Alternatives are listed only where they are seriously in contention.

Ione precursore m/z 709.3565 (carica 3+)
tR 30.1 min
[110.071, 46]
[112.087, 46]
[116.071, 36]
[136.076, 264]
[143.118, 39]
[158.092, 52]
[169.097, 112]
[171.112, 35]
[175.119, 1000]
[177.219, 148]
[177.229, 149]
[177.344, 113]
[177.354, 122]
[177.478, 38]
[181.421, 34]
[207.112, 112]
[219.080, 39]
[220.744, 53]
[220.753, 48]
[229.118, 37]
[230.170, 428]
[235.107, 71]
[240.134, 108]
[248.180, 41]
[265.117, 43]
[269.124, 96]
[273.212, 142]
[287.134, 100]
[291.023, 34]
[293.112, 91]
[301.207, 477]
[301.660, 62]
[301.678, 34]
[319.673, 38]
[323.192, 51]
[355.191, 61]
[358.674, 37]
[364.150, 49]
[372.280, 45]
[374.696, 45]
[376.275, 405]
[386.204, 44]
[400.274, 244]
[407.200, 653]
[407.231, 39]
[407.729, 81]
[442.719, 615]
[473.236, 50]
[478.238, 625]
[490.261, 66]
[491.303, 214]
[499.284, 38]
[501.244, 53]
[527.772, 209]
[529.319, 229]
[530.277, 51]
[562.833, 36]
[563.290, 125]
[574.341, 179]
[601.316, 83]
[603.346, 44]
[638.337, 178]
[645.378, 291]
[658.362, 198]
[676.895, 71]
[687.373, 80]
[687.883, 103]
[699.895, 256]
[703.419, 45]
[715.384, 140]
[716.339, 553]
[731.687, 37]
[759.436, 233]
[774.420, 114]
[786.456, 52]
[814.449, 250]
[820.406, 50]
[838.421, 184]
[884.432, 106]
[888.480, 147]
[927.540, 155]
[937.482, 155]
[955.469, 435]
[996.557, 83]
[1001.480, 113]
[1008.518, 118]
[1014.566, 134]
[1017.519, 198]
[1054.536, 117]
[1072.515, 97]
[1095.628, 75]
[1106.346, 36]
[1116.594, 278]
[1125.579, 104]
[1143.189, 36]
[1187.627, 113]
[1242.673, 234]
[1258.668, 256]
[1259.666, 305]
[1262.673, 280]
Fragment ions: {"b5": 716.339, "b8": 955.469, "intact tag": 230.170, "y1": 376.275, "y4-CH4SO": 645.378, "Y immonium": 136.076, "y2": 491.303, "y5": 838.421, "y3-CH4SO": 574.341, "y3": 638.337, "y6-CH4SO": 937.482, "y7-CH4SO": 1008.518, "b9": 1054.536, "y5-CH4SO": 774.420, "y6": 1001.480, "PAA internal": 240.134, "b7": 884.432, "b10": 1125.579, "y7": 1072.515, "b4": 601.316, "y4++": 355.191, "y6++": 501.244, "b3": 530.277, "y4-CH4SO++": 323.192, "y5-H2O": 820.406, "AYE internal": 364.150, "y3++": 319.673}
Candidates, best first: {"[+229.1629]-GQDADPAAVAYEAM[+15.9949]DK[+229.1629]": 0.99}
Modifications: a TMT 6/10/11-plex tag on the N-terminus, oxidation on M14 and a TMT 6/10/11-plex tag on K16
Mass error: +3.4 ppm
Intensity explained: 31%
Bonds covered: 12 of 15
Protein: Signal recognition particle receptor FtsY (ftsY, A0ABX6NIW8)
Residues: 350-365
Protein's organism: Oceanidesulfovibrio marinus
Precursor neutral mass: 2125.048 Da

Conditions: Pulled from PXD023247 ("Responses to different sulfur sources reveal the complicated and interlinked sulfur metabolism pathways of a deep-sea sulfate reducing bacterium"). Taxon: Oceanidesulfovibrio marinus. Digested with trypsin. The peptide ions were fragmented by HCD; the mass spectrometer was Q Exactive Plus.